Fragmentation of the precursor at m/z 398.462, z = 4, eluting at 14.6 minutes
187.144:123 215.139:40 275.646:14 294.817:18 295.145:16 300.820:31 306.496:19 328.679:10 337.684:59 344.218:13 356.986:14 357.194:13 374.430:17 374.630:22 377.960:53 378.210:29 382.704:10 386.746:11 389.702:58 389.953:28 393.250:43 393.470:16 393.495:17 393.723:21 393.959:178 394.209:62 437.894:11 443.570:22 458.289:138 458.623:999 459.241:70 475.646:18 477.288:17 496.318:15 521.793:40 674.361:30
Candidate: RKRM(ox)NTNPTRGPF
Confidence: 60%
Next best: none of these, probability 40%
Precursor neutral mass: 1589.819 Da
Interpreted peaks: b7^3 (306.50); y6-18^2 (328.68); y6^2 (337.68); precursor-18^4 (393.96); precursor-17^4 (394.21); b11^3 (443.57); b7^2 (459.24); y6 (674.36)

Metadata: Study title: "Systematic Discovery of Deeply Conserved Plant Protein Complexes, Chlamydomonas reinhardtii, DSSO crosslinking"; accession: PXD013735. The biological source of the sample is Chlamydomonas reinhardtii. Sample details: run type: fraction series; strain: UTEX 90; material: whole-cell native extract; treatment: DSSO crosslinking (0.5 mM, 1 hour); extract: size exclusion chromatography fraction of native extract; fraction: SEC fraction 6. The digesting enzyme was chymotrypsin. The instrument in this experiment was Orbitrap Fusion Lumos; ions were fragmented by CID.